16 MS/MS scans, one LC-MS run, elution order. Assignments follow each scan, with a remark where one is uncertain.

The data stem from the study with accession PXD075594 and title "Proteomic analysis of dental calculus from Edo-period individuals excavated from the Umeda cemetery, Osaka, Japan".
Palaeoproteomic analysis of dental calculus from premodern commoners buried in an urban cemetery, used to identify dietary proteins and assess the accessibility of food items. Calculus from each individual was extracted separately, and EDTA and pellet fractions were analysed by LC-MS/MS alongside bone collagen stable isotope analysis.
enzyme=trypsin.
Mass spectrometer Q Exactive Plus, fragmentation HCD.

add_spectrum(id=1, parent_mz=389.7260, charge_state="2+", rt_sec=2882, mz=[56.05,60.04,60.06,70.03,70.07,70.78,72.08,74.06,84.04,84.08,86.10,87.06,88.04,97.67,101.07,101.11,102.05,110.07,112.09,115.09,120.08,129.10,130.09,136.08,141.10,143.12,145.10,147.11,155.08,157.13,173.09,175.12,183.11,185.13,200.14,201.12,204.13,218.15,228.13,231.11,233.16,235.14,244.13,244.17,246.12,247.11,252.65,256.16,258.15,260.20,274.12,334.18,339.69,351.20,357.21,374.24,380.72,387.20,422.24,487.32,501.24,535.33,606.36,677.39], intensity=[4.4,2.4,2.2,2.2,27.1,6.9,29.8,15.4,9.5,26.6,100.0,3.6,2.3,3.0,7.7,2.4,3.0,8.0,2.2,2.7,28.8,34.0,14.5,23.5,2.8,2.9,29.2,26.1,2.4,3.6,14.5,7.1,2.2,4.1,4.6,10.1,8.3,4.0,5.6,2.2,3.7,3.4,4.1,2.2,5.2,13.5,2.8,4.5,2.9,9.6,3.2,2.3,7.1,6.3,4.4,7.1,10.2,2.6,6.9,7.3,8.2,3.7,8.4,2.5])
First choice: TAALAFGK, 99%
Molecular formula: C36H59N9O10 | Calculated monoisotopic mass: 777.4385 Da | Mass error: -1.3 ppm | Cleavage: one end was not made by the enzyme
Ion assignments:
86.10	imm. L/I
129.10	y1-H2O
145.10	a2
120.08	imm. F
84.08	imm. K-NH3
147.11	y1
74.06	a1
130.09	y1-NH3
173.09	b2
380.72	p-H2O++
606.36	y6
204.13	y2
422.24	y4
351.20	y3
256.16	int. AAL
357.21	b4
185.13	int. AL
244.13	b3
535.33	y5
157.13	int. AL-CO
677.39	y7
155.08	b2-H2O
101.11	imm. K
334.18	y3-NH3

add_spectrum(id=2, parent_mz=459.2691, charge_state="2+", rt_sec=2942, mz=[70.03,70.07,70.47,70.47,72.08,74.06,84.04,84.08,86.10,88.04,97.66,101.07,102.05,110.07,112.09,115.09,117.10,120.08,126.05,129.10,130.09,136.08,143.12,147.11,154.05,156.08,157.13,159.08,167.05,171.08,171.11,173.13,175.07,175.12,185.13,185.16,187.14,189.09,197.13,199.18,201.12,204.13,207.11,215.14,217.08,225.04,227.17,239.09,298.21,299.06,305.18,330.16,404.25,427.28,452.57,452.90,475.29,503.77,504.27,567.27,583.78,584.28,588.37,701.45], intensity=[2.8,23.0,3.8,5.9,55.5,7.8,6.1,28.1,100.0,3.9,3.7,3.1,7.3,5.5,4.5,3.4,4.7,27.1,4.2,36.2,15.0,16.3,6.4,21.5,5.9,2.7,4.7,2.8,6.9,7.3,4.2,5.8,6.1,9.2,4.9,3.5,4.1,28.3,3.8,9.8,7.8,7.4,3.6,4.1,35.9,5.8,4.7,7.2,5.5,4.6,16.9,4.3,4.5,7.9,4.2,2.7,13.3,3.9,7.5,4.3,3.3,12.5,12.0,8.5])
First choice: SEIIAVTGK, 99%
Molecular formula: C40H72N10O14 | Calculated monoisotopic mass: 916.5229 Da | Mass error: +0.8 ppm | Cleavage: one end was not made by the enzyme
Ion assignments:
86.10	imm. L/I
72.08	imm. V
129.10	y1-H2O
217.08	b2
189.09	a2
84.08	imm. K-NH3
147.11	y1
305.18	y3
130.09	y1-NH3
475.29	y5
588.37	y6
199.18	int. II-CO
701.45	y7
74.06	imm. T
201.12	int. VT
204.13	y2
102.05	imm. E
143.12	int. AV-CO
84.04	imm. E-H2O
173.13	int. VT-CO
298.21	int. IIA
185.13	int. IA
157.13	int. IA-CO
227.17	int. II
404.25	y4
330.16	b3
171.11	int. AV
159.08	int. TG

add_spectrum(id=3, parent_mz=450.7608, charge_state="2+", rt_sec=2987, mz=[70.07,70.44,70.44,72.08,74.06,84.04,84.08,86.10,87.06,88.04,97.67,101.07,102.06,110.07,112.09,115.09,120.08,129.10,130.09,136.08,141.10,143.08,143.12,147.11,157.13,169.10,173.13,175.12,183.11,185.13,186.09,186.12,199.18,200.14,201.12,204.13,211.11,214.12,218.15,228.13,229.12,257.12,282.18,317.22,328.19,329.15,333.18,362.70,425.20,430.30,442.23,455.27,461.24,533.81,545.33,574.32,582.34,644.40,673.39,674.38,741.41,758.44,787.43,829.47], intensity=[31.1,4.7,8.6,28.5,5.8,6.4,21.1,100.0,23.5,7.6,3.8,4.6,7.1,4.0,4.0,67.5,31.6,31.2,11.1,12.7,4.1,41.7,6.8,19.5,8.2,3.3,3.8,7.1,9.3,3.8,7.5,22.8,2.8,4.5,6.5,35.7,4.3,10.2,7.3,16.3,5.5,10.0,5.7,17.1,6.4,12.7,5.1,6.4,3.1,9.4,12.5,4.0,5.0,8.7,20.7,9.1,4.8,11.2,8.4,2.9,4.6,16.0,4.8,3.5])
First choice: AANVN(deam)LIGK, 99%
Molecular formula: C39H69N11O13 | Calculated monoisotopic mass: 899.5076 Da | Mass error: -0.6 ppm
Ion assignments:
86.10	imm. L/I
115.09	a2
143.08	b2
204.13	y2
129.10	y1-H2O
72.08	imm. V
87.06	imm. N
186.12	y2-H2O
84.08	imm. K-NH3
545.33	y5
147.11	y1
317.22	y3
758.44	y7
329.15	int. NVN(deam)
442.23	int. NVN(deam)L
644.40	y6
130.09	y1-NH3
214.12	int. NV
257.12	b3
430.30	y4
186.09	int. AN
201.12	int. N(deam)L-CO
328.19	int. VN(deam)L
229.12	int. N(deam)L
741.41	y7-NH3
829.47	y8

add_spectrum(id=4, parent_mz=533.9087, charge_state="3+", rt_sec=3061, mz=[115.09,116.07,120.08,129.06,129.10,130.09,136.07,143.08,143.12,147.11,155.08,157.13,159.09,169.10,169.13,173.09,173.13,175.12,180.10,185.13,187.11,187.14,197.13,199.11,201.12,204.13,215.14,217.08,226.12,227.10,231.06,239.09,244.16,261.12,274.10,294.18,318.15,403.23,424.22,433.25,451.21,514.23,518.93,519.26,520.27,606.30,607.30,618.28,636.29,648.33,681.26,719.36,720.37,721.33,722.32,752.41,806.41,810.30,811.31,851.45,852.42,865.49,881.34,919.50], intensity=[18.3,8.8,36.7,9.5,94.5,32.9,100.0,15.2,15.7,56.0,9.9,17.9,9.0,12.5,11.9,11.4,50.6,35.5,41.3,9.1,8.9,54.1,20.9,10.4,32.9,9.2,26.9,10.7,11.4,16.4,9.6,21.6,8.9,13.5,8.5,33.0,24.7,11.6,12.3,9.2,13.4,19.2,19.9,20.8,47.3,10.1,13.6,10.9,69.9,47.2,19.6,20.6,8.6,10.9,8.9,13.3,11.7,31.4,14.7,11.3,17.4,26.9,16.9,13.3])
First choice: RFM(ox)DDQ(deam)AAGAPEFK, 99%
Molecular formula: C69H102N18O24S | Calculated monoisotopic mass: 1598.7035 Da | Mass error: +0.5 ppm
Ion assignments:
129.10	y1-H2O
147.11	y1
520.27	y4
648.33	y6
120.08	imm. F
294.18	y2
130.09	y1-NH3
810.30	b6
719.36	y7
681.26	b5
881.34	b7
451.21	b3
226.12	int. GAP

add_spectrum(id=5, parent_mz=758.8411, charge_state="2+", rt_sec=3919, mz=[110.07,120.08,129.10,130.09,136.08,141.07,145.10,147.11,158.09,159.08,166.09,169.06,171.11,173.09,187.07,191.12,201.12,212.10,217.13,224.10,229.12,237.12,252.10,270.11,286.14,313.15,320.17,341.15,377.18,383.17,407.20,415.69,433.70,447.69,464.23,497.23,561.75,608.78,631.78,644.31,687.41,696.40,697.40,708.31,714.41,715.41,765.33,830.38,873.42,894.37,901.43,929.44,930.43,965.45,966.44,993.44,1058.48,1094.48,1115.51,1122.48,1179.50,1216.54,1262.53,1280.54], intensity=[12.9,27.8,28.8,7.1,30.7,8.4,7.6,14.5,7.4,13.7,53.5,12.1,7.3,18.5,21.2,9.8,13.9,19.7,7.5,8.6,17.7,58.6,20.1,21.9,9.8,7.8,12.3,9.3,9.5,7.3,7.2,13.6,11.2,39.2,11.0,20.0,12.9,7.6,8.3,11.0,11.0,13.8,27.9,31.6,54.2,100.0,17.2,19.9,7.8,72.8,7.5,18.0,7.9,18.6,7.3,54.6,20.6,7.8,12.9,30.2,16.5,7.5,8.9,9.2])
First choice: RYSGPM(ox)GEVEGTAF, 99%
Molecular formula: C65H97N17O23S | Calculated monoisotopic mass: 1515.6664 Da | Mass error: +0.8 ppm | Cleavage: one end was not made by the enzyme
Ion assignments:
894.37	b8
237.12	y2
993.44	b9
166.09	y1
447.69	b8++
708.31	b6
136.08	imm. Y
1122.48	b10
120.08	imm. F
187.07	int. GE
1058.48	b10-CH4SO
497.23	b9++
830.38	b8-CH4SO
965.45	a9
173.09	int. TA
929.44	b9-CH4SO
229.12	int. EV
765.33	b7
1179.50	b11
201.12	int. EV-CO
159.08	int. GT
561.75	b10++
1115.51	b11-CH4SO
320.17	b2
169.06	int. GE-H2O
644.31	b6-CH4SO
464.23	b4
286.14	int. GEV
377.18	y4-H2O
1280.54	b12
1262.53	b12-H2O
141.07	int. GT-H2O
631.78	b12-H2O++
145.10	int. TA-CO
383.17	b7++
407.20	b3

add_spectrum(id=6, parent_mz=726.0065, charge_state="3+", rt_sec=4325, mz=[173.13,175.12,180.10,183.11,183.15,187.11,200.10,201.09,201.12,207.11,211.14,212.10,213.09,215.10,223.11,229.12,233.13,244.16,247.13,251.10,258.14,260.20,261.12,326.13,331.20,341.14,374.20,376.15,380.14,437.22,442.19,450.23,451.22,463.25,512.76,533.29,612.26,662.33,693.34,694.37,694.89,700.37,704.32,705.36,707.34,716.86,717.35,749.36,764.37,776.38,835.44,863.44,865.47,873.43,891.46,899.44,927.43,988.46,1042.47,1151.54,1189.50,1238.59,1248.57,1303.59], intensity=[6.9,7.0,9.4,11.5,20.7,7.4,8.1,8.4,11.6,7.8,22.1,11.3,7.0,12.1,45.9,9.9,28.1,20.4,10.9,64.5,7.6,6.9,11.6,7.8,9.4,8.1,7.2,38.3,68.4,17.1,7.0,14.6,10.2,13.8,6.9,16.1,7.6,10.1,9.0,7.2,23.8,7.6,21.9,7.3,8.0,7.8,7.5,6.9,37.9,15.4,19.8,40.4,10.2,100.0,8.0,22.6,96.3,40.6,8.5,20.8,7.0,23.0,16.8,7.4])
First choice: LM(ox)ERFAYPYDPNETTSPK selected as M+1, 99%
Molecular formula: C97H143N23O32S | Calculated monoisotopic mass: 2173.9990 Da
Ion assignments:
873.43	y8
927.43	b7
988.46	y9
863.44	b7-CH4SO
376.15	int. PYD
764.37	b6
233.13	a2
1238.59	b10-CH4SO
899.44	a7
1151.54	y10
244.16	y2
437.22	y8++
1248.57	y11
533.29	y5
776.38	y7
261.12	b2
662.33	y6
331.20	y3
693.34	b5
341.14	int. PNE
258.14	y5-H2O++
700.37	b6-CH4SO
442.19	int. PNET
512.76	b8++

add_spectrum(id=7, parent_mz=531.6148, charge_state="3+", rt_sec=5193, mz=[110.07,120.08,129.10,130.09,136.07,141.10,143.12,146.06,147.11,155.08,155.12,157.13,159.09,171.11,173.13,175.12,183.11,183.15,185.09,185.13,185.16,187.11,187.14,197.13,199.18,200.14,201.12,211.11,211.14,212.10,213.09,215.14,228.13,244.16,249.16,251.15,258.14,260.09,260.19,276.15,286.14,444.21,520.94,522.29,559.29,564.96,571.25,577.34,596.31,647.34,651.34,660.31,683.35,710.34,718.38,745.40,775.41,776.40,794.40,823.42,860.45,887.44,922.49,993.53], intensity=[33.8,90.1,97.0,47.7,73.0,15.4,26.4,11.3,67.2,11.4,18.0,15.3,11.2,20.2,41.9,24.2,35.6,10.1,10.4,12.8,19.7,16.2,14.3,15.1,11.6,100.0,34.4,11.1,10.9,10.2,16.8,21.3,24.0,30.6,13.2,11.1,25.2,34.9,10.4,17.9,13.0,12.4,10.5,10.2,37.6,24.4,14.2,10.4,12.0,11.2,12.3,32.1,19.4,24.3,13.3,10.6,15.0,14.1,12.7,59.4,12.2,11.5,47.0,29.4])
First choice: NLSGDLAVIYRN(deam)EK, 98%
Molecular formula: C69H113N19O24 | Calculated monoisotopic mass: 1591.8206 Da | Mass error: +1.2 ppm
Ion assignments:
200.14	a2
129.10	y1-H2O
136.07	imm. Y
147.11	y1
823.42	y6
130.09	y1-NH3
922.49	y7
260.09	int. SGD
993.53	y8
258.14	y2-H2O
710.34	y5
228.13	b2
683.35	y12++
276.15	y2
286.14	int. GDL
211.11	b2-NH3

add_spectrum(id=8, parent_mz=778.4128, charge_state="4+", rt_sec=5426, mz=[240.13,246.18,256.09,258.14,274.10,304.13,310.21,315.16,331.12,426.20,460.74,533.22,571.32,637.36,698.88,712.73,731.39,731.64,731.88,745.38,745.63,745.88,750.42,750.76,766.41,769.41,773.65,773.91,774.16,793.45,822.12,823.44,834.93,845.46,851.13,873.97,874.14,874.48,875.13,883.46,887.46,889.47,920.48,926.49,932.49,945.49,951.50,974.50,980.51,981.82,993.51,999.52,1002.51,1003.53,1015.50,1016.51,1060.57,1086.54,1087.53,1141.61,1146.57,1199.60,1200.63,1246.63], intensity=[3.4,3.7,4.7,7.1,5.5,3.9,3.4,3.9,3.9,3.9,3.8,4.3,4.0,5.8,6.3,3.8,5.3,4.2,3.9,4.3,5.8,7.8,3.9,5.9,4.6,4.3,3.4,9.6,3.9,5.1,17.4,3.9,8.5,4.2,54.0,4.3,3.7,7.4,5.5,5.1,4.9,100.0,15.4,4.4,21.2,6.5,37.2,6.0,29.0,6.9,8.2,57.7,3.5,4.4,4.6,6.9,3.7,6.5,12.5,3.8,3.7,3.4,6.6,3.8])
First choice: LGSGEDSSQIIVRVPPRTAPEPGETVYVR selected as M+1, 98%
Molecular formula: C135H221N39O45 | Calculated monoisotopic mass: 3108.6204 Da
Ion assignments:
889.47	y24+++
999.52	y28+++
851.13	y23+++
951.50	y26+++
980.51	y27+++
932.49	y25+++
822.12	y22+++
920.48	y8
1087.53	b11
773.91	p-NH3++++
834.93	y15++
258.14	b3
750.76	y20+++ isotope
637.36	y5
274.10	int. SGE
887.46	b17-H2O++
256.09	int. SGE-H2O
766.41	y6
1003.53	y18-NH3++
315.16	b4
331.12	int. GSGE
426.20	b5-H2O
750.42	y20+++
823.44	y7
774.16	p-NH3++++ isotope
460.74	y8++
712.73	y19+++
1146.57	y10
1199.60	y11-H2O
240.13	b3-H2O
773.65	p-H2O++++

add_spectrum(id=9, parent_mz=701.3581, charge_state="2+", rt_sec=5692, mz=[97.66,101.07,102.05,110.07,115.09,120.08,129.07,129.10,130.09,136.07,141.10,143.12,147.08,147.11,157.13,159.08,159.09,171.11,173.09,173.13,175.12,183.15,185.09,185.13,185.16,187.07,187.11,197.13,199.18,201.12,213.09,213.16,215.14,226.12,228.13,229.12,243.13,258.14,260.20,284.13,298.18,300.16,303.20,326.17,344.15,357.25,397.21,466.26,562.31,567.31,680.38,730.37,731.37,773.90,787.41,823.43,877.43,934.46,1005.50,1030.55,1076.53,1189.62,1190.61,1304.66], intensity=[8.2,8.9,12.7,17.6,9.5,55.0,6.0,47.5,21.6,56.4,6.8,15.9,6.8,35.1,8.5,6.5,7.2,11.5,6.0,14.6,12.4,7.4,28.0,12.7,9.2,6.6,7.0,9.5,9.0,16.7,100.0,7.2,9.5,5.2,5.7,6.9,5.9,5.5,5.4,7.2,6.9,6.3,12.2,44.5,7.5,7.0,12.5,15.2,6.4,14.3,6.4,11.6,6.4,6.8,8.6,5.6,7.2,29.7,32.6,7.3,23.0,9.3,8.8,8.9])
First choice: PDLAAGFYTYGVK, 99%
Molecular formula: C67H96N14O19 | Calculated monoisotopic mass: 1400.6976 Da | Mass error: +2.9 ppm | Cleavage: one end was not made by the enzyme
Ion assignments:
213.09	b2
136.07	imm. Y
120.08	imm. F
129.10	y1-H2O
326.17	b3
147.11	y1
1005.50	y9
934.46	y8
185.09	a2
1076.53	y10
130.09	y1-NH3
201.12	int. DL-CO
466.26	y4
567.31	y5
185.13	int. LA
397.21	b4
303.20	y3
730.37	y6
1189.62	y11
1304.66	y12
101.07	int. AG-CO
157.13	int. LA-CO
877.43	y7
229.12	int. DL
298.18	a3
300.16	int. DLA
129.07	int. AG

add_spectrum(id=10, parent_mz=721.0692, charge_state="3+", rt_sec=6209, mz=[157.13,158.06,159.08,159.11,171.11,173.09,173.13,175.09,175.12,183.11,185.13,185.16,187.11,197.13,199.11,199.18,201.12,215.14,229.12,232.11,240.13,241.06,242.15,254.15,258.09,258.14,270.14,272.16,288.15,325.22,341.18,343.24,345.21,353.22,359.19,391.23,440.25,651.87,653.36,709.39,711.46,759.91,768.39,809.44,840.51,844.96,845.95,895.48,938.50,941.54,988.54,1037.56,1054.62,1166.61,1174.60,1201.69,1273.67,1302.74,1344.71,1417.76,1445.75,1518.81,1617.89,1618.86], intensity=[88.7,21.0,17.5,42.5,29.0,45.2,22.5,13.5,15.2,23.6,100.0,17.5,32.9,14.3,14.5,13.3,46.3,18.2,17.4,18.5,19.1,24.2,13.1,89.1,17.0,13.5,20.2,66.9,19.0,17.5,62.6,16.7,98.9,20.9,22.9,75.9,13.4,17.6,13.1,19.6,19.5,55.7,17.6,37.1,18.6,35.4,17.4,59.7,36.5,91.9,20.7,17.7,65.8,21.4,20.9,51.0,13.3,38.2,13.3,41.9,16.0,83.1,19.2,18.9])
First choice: IASVTAVTDTFITERPIPTK selected as M+1, 90%
Molecular formula: C97H162N24O31 | Calculated monoisotopic mass: 2159.1838 Da
Ion assignments:
185.13	b2
345.21	y3
941.54	y8
254.15	b3-H2O
157.13	a2
1518.81	y13
272.16	b3
1054.62	y9
895.48	y16++
759.91	y13++
1201.69	y10
201.12	int. VT
173.09	int. TA
159.11	int. SV-CO
1417.76	y12
1302.74	y11
809.44	y14++
844.96	y15++
187.11	int. SV
171.11	int. AV
183.11	int. VT-H2O
359.19	int. ASVT
173.13	int. VT-CO
353.22	b4-H2O
988.54	y18++
270.14	int. SVT-H2O
709.39	y12++
1617.89	y14
240.13	int. ASV-H2O
288.15	int. SVT
215.14	int. IT
651.87	y11++
159.08	int. AS
199.11	int. PT
197.13	int. IT-H2O
258.14	int. ASV

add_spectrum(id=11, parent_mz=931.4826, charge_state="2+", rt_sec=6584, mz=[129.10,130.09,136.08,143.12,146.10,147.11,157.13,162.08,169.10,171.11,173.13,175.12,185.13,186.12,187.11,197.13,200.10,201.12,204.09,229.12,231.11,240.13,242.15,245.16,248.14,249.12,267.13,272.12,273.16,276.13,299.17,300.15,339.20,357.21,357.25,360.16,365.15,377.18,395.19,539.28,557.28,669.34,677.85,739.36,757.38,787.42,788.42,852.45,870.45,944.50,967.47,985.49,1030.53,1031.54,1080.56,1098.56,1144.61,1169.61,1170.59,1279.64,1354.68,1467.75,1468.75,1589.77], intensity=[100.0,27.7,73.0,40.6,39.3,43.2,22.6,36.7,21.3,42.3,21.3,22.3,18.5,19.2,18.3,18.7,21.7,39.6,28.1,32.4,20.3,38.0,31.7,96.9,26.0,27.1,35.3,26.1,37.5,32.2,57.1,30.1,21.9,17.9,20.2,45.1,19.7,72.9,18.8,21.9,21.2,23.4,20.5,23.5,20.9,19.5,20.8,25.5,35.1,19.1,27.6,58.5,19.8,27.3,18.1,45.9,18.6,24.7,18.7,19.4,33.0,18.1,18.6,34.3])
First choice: EKVEAEALDIAQGIQFT, 99%
Molecular formula: C82H132N20O29 | Calculated monoisotopic mass: 1860.9469 Da | Mass error: +2.0 ppm | Cleavage: one end was not made by the enzyme
Ion assignments:
377.18	y3-H2O
985.49	b9
299.17	int. QGI
1098.56	b10
240.13	b2-H2O
267.13	y2
870.45	b8
1354.68	b13
967.47	b9-H2O
249.12	y2-H2O
272.12	int. AEA
852.45	b8-H2O
1169.61	b11
739.36	b7-H2O
669.34	b13-NH3++
339.20	b3-H2O
539.28	b5-H2O
557.28	b5
757.38	b7
677.85	b13++
1279.64	b12-H2O
395.19	y3
1468.75	b14 isotope
1080.56	b10-H2O
1467.75	b14
357.21	b3

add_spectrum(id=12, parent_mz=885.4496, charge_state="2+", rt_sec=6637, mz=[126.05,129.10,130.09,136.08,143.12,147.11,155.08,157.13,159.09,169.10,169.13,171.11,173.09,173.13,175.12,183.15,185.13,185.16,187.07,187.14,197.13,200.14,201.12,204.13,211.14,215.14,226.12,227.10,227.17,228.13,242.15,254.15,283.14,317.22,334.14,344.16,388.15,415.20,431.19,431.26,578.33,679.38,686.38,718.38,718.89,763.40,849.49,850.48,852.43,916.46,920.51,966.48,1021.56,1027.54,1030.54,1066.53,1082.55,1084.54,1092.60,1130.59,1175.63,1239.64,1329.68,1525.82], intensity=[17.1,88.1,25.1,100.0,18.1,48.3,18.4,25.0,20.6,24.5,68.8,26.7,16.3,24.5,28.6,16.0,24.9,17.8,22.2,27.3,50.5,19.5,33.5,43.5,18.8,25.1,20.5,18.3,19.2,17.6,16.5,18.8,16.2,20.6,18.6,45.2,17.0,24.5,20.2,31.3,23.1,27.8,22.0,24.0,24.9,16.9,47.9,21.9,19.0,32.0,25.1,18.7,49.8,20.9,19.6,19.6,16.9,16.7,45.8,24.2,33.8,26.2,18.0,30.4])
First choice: ADFPVM(ox)ATAGLTFNLGK selected as M+1, 99%
Molecular formula: C80H125N19O24S | Calculated monoisotopic mass: 1767.8866 Da
Ion assignments:
129.10	y1-H2O
1021.56	y10
147.11	y1
849.49	y8
1092.60	y11
344.16	int. PVM(ox)
204.13	y2
431.26	y4
679.38	y6
1239.64	y12
130.09	y1-NH3
920.51	y9
718.89	y14++ isotope
415.20	int. PVM(ox)A
718.38	y14++
578.33	y5
187.07	b2
686.38	y14-CH4SO++
317.22	y3
431.19	b4
334.14	b3
242.15	int. AGL

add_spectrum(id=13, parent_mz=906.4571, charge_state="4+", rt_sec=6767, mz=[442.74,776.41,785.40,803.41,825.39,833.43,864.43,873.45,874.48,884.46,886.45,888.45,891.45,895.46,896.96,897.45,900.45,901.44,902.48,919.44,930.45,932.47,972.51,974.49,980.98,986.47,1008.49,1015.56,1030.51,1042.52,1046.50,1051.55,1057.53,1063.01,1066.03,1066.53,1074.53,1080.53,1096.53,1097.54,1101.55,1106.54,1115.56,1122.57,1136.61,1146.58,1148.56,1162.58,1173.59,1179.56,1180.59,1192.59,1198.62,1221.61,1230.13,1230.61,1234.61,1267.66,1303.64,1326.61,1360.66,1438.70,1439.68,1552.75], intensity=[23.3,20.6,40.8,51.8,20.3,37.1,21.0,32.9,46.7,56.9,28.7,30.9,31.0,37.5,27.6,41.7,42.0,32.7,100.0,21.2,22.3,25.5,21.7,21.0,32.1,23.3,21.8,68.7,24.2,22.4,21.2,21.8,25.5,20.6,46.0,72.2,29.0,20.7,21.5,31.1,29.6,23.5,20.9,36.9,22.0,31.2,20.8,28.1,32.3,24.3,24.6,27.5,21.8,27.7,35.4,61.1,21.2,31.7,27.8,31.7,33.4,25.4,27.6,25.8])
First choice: FLEHSRIYAFAGGGQTELFIGSADLMHRNLDR selected as M+1, 50%
Ion assignments:
980.98	b18-NH3++
1179.56	y22++
1106.54	y20-H2O++
1115.56	y20++
1063.01	b19++

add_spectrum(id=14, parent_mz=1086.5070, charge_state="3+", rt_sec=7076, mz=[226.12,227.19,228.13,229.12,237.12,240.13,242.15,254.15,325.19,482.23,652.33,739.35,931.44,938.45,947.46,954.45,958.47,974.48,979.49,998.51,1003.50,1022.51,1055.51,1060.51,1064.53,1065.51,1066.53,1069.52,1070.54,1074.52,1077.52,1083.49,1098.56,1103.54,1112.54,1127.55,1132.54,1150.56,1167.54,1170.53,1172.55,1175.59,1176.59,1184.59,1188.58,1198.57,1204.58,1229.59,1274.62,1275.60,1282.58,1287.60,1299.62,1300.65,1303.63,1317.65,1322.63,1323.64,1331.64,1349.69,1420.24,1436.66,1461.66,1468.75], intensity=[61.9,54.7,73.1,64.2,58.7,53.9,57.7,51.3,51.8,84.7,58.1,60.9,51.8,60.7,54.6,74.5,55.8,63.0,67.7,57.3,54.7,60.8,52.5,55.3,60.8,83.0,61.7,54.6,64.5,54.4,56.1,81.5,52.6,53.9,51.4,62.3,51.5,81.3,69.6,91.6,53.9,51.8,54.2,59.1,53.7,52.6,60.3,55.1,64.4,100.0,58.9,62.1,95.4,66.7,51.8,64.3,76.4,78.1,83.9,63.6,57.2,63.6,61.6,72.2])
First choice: GKTPTM(ox)DDLVEAFLTASYQSETNSGLGYDK selected as M+3, 90%
Molecular formula: C140H216N34O53S | Calculated monoisotopic mass: 3253.4973 Da
Ion assignments:
1170.53	y11
482.23	y4
1083.49	y10
954.45	y9
1274.62	b12
1461.66	y13
739.35	y7
652.33	y6
1077.52	b20-H2O++
1074.52	b10
1188.58	y22-NH3++

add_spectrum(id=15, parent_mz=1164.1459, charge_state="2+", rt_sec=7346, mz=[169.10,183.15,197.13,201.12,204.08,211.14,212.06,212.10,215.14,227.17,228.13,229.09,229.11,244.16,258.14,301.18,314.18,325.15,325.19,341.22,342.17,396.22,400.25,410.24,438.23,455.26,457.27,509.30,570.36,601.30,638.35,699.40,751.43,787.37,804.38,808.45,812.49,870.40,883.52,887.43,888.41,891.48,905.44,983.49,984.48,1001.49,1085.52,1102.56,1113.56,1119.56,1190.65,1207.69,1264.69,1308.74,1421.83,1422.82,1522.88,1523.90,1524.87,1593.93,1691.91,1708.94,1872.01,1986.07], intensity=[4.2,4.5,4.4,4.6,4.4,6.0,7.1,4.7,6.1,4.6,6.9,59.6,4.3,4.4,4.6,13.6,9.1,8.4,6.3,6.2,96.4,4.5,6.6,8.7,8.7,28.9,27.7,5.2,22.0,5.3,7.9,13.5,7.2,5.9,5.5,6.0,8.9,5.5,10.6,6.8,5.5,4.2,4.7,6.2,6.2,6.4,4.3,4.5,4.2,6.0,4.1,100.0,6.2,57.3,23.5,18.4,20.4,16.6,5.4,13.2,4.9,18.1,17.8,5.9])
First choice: NNLLYDATLTPNLALEIGVGPK selected as M+1, 90%
Molecular formula: C105H172N26O33 | Calculated monoisotopic mass: 2325.2580 Da
Ion assignments:
1207.69	y12
342.17	b3
229.09	b2
1308.74	y13
455.26	b4
457.27	y5
1421.83	y14
570.36	y6
1522.88	y15
1708.94	y17
1872.01	y18
301.18	y3
699.40	y7
883.52	y9
314.18	a3
812.49	y8
438.23	b4-NH3
325.15	b3-NH3
638.35	int. PNLALE
212.06	b2-NH3
228.13	int. NL
887.43	b8-H2O
400.25	y4
1001.49	b9-NH3
325.19	int. PNL
341.22	int. NLL
215.14	int. TL
1119.56	b10
804.38	b7
601.30	b5-NH3
509.30	int. PNLAL
1691.91	y17-NH3
212.10	int. PN
905.44	b8
227.17	int. LL
396.22	int. PNLA
197.13	int. TL-H2O
244.16	y2

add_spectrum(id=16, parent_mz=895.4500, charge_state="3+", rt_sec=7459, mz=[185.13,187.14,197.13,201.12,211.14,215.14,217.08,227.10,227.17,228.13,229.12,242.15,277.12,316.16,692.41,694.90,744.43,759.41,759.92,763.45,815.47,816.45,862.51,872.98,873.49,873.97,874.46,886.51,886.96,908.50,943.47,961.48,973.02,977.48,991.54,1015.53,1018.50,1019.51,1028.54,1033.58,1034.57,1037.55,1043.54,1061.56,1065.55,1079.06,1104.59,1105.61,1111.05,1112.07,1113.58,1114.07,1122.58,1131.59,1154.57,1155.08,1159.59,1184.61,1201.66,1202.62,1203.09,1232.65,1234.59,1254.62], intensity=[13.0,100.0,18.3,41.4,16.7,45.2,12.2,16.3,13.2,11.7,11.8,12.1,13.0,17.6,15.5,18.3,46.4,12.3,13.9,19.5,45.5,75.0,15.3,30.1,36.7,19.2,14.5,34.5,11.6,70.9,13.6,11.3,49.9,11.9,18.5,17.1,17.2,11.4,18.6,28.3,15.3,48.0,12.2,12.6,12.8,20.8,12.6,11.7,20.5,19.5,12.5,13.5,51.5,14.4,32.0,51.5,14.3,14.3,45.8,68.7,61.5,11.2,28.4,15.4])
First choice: TLC(cam)SM(ox)EEAINERIQEVAGSLIFR selected as M+2, 99%
Molecular formula: C113H188N32O39S2 | Calculated monoisotopic mass: 2681.3153 Da
Ion assignments:
187.14	a2
816.45	y14++
908.50	y16++
1122.58	y20-CH4SO++
1155.08	y20++ isotope
973.02	y17++
1037.55	y18++
215.14	b2
873.49	y15++ isotope
1154.57	y20++
872.98	y15++
1234.59	y21++
1079.06	y19-CH4SO++
1111.05	y19++
763.45	y7
1028.54	y18-H2O++
991.54	y9
197.13	b2-H2O
694.90	y12++
692.41	y6
1254.62	b22++
862.51	y8
759.92	y13++ isotope
759.41	y13++
228.13	int. VAG